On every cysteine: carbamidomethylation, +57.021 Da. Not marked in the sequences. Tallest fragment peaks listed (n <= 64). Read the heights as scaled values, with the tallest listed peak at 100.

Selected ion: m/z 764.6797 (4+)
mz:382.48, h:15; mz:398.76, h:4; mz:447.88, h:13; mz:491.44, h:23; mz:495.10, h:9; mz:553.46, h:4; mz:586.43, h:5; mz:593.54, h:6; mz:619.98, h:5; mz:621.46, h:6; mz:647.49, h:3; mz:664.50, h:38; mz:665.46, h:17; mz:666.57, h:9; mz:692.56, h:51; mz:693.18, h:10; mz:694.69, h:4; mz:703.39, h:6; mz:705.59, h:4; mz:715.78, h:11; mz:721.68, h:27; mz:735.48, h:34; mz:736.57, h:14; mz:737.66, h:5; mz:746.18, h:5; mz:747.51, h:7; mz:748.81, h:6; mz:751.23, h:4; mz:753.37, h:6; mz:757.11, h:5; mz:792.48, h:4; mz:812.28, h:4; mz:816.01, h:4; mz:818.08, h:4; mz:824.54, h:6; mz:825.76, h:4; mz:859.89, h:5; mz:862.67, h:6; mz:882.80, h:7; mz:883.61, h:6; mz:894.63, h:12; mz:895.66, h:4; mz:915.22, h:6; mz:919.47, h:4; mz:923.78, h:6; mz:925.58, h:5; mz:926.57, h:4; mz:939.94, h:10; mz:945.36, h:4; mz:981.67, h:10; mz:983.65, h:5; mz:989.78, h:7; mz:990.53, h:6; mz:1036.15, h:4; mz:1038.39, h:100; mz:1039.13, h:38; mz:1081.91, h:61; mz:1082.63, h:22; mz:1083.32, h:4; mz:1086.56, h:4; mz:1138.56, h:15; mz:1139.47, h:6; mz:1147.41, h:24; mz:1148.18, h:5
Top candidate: IRPLLAVMSPVDILWLEALTQNSPHNK
Estimated probability: 90%
Mods: none | Calculated mass: 3054.6688 Da | Precursor error: +6.8 ppm | Explained intensity: 55% | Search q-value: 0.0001 | Protein match: Uncharacterized protein (Tb09.211.2430, Q38DR3) | Protein positions: 202-228 | Species: Trypanosoma brucei | Neutral mass: 3054.690 Da | Residues whose order the peaks leave open: I1-L5, P10-V11, D12-L19, Q21-K27
What each peak is:
382.48 b(7) 2+
447.88 b(8) 2+
491.44 b(9) 2+
593.54 b(5)
664.50 b(6)
665.46 b(6) 13C
692.56 y(18) 3+
721.68 y(19) 3+
824.54 y(7)
894.63 b(8)
895.66 b(8) 13C
925.58 y(8)
939.94 y(16) 2+
981.67 b(9)
1038.39 y(18) 2+
1081.91 y(19) 2+
1147.41 y(20) 2+

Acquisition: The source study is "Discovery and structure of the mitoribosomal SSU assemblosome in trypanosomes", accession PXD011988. Sampled organism(s): Trypanosoma brucei brucei TREU927. Recorded for this sample: strain: TREU927; material: affinity-purified mitoribosomal small subunit assembly intermediate. Enzyme: trypsin. These spectra were measured on LTQ Orbitrap Elite. Low-resolution MS/MS; allow 0.5 m/z on fragment masses.